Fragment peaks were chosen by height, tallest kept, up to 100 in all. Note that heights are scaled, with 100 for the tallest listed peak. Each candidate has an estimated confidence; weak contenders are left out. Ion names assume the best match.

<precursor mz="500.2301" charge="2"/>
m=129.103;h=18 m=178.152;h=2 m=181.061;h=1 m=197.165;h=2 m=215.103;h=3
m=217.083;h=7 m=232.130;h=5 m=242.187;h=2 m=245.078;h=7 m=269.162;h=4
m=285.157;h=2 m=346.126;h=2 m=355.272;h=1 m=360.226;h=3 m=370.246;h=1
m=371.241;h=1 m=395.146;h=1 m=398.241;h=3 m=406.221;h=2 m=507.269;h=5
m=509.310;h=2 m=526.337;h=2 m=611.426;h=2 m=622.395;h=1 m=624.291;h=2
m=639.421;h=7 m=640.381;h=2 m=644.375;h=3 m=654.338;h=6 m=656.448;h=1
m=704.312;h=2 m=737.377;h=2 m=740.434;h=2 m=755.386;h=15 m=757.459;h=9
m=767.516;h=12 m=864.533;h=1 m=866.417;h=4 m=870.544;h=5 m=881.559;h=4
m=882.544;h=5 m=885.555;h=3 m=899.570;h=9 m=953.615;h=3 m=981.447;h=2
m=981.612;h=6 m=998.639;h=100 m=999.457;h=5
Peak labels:
mz,ion
755.386,y6
217.083,a2
245.078,b2
654.338,y5
999.457,p
507.269,y4
269.162,y2
866.417,y7-H2O
406.221,y3
737.377,y6-H2O
346.126,b3
ID: DETFTHHL
Est. probability: 0.99
Calculated mass: 998.4458 Da; Precursor error: -0.1 ppm; Share of listed intensity explained: 20%; Backbone bonds with an ion: 5 of 7; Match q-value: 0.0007; Protein: Programmed cell death protein 7 (PDCD7, Q8N8D1); Species: Homo sapiens; Neutral mass: 998.446 Da

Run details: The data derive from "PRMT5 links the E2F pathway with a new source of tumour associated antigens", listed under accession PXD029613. Biological source: Homo sapiens. Peptides analyzed as is, no protease digest. MS instrument: Orbitrap Fusion Lumos.